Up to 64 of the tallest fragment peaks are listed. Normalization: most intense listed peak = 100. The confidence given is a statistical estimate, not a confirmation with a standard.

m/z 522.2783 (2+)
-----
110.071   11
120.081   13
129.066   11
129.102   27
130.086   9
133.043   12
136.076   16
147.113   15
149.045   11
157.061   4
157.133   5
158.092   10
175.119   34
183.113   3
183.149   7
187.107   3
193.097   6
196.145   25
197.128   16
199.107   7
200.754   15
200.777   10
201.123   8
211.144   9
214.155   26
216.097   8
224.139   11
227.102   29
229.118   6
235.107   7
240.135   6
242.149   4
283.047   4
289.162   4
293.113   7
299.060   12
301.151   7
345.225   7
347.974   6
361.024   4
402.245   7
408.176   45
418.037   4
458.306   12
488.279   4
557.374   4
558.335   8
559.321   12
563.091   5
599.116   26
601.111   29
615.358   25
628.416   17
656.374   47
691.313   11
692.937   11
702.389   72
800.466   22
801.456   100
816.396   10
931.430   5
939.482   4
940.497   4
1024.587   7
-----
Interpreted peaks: y1 at 175.119; y8 at 800.466; y6 at 628.416; y4 at 458.306; y1-17 at 158.092; a2 at 216.097; y3 at 345.225; y5 at 557.374
Plausible peptides:
1) NEGDAVIIGR (highly likely, 90%)
Calculated monoisotopic mass: 1042.5407 Da; Error: +1.3 ppm; Bonds covered: 6 of 9; From protein: Uncharacterized protein LOC409904 isoform X1 (LOC409904, A0A7M7GZK1); Location: 1486-1495; Species: Apis mellifera; Observed mass: 1042.542 Da; Order not fixed by the main ion series: N1-E2, G3-D4, I8-G9

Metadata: The sample was obtained from Apis mellifera. Nurse bee antennae homogenized in liquid nitrogen, urea/thiourea/CHAPS lysis, trypsin digestion, high pH reversed-phase fractionation into 7 fractions; nano-LC-MS/MS on Q Exactive HF with EASY-nLC 1200; label-free quantification in PEAKS. Cleavage enzyme: trypsin.